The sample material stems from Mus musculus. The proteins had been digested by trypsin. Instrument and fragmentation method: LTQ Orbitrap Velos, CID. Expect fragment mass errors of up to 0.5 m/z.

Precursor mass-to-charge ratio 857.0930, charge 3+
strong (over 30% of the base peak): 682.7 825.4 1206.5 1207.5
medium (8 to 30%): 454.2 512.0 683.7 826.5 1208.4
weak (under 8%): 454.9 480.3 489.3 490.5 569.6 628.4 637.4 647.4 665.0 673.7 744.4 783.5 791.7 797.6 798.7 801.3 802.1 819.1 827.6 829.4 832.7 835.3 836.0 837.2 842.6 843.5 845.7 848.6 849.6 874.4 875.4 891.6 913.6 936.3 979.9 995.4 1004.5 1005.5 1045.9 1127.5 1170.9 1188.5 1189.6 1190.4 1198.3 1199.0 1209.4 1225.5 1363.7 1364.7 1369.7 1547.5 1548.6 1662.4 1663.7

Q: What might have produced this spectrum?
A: [+229.1629]-SYTYMESDPEDDVYLK[+229.1629]R
Match probability: 99%
Other contenders: none

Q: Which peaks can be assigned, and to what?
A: 454.2 y5^2, 512.0 y6^2, 569.6 y7^2, 682.7 y9^2, 744.4 b4, 783.5 y11^2, 913.6 y13^2, 1004.5 b6, 1005.5 b6 isotope, 1045.9 y15^2, 1198.3 b16^2, 1206.5 b8, 1207.5 b8 isotope, 1363.7 y9, 1364.7 y9 isotope

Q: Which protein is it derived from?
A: Large ribosomal subunit protein uL1m (Mrpl1, Q99N96), residues 79 to 95.

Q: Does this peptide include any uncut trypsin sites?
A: The chain stayed uncut after K16, which makes 1.